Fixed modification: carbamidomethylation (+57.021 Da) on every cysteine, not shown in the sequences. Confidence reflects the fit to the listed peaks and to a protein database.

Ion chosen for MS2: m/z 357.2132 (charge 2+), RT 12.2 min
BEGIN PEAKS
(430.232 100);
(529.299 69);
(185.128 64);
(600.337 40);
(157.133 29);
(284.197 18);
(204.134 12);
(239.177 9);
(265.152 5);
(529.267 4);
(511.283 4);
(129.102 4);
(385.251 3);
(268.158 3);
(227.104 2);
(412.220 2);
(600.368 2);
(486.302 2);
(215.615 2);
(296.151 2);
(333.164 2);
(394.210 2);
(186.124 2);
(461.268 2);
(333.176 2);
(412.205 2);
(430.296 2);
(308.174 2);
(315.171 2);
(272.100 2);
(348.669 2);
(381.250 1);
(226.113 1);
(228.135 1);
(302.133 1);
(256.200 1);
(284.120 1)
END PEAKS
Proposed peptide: LAVPEGK (very strong, 99%)
Mods: none | Calculated monoisotopic mass: 712.4119 Da | Precursor mass error: -0.1 ppm | Explained intensity: 89% | Neutral mass: 712.412 Da | Residues the ladder does not order: G6-K7
Peaks accounted for: 204.134 y2 +GK, 333.176 y3 +E, 430.232 y4 +P, 215.615 y4^2, 529.299 y5 +V, 265.152 y5^2, 600.337 y6 +A, 185.128 b2 +LA, 284.197 b3 +V, 381.250 b4 +P, 129.102 y1-H2O, 186.124 y2-H2O, 315.171 y3-H2O, 412.220 y4-H2O, 511.283 y5-H2O, 157.133 a2, 256.200 a3, 227.104 int(PE)

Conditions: Digest: trypsin. For these spectra the fragmentation method was HCD.